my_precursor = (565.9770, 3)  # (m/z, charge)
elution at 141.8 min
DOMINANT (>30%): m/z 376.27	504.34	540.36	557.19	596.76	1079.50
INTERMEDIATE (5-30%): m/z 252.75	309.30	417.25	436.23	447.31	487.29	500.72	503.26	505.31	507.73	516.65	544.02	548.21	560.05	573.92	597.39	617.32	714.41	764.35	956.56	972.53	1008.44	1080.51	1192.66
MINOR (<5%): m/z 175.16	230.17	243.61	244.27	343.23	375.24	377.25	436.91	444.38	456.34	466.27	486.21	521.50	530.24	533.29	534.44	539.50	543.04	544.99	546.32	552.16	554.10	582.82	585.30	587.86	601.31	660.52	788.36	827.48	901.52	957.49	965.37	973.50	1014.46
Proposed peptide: [TMT6plex]-EELYEDAIQK[TMT6plex] - 99%
Modified residues: a TMT 6/10/11-plex tag on the N-terminus and a TMT 6/10/11-plex tag on K10 | Formula: C70[13C]8H124N14[15N]2O25 | Theoretical neutral mass: 1694.9133 Da | Precursor mass error: -2.4 ppm | Share of listed intensity explained: 57% | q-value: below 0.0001 | Protein's organism: Rattus norvegicus | Observed mass: 1694.909 Da | Order not fixed by the main ion series: E1-L3
Identified fragments: {"y1 +K[TMT6plex]": 376.27, "y2 +Q": 504.34, "y2++": 252.75, "y3 +I": 617.32, "y3++": 309.30, "y7++": 548.21, "b3 +[TMT6plex]-EEL": 601.31, "b4 +Y": 764.35, "b5++ +E": 447.31, "b6 +D": 1008.44, "b7 +A": 1079.50, "b7++": 540.36, "b8 +I": 1192.66, "b8++": 596.76, "y2-NH3": 487.29, "y1 13C": 377.25, "y2 13C": 505.31, "b7 13C": 1080.51}

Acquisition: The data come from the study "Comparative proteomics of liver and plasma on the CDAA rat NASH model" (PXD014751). Sample organism: Rattus norvegicus. Recorded for this sample: strain: Han Wistar (RjHan:WI); time: 12 weeks on diet; diet: CDAA and CSAA animals mixed in one TMT plex. The proteins had been digested by trypsin. Acquisition: CID on Orbitrap Fusion Lumos. Expect fragment mass errors of up to 0.5 m/z.